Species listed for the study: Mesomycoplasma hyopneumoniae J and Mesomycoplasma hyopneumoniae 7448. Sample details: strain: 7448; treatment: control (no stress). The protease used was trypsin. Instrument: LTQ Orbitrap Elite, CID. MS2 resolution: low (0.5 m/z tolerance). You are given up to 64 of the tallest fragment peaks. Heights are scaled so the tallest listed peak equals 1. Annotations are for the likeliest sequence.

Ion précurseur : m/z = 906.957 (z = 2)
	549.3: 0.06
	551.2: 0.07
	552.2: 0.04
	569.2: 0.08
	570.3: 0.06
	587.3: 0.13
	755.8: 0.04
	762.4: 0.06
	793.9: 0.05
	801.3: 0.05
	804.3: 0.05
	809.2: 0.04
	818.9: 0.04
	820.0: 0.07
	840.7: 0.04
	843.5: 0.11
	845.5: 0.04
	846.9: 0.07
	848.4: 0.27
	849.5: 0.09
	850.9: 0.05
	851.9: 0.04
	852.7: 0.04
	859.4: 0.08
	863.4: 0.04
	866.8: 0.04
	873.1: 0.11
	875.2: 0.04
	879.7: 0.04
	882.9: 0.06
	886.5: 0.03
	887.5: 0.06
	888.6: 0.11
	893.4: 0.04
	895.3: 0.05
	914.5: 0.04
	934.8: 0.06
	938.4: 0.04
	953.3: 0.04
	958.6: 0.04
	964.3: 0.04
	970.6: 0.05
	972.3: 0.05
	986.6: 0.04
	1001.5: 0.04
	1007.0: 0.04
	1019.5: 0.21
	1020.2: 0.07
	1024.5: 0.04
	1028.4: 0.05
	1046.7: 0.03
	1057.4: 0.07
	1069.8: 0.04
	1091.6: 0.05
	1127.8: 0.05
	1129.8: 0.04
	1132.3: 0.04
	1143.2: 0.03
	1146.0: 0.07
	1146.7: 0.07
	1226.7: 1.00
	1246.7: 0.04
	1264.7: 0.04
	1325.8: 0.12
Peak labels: 549.3 y_4 | 843.5 y_6 +FF | 914.5 y_7 +A | 1001.5 y_8 +S | 1226.7 y_10 +PQ | 1325.8 y_11 +V | 587.3 b_6 | 970.6 b_10 | 1264.7 b_12 +FF | 569.2 b_6-H2O | 1246.7 b_12-H2O
Top hit: SSQGQVPQSAFFFQVR 99%
Modifications: none
Theoretical neutral mass: 1811.8955 Da
Bond coverage: 6 of 15
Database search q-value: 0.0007
From protein: Putative adhesin like-protein P146 (MHJ_0663, Q4A925)
Species: Mesomycoplasma hyopneumoniae
Observed mass: 1811.899 Da
Residues the ladder does not order: S1-Q5, P7-Q8, F13-R16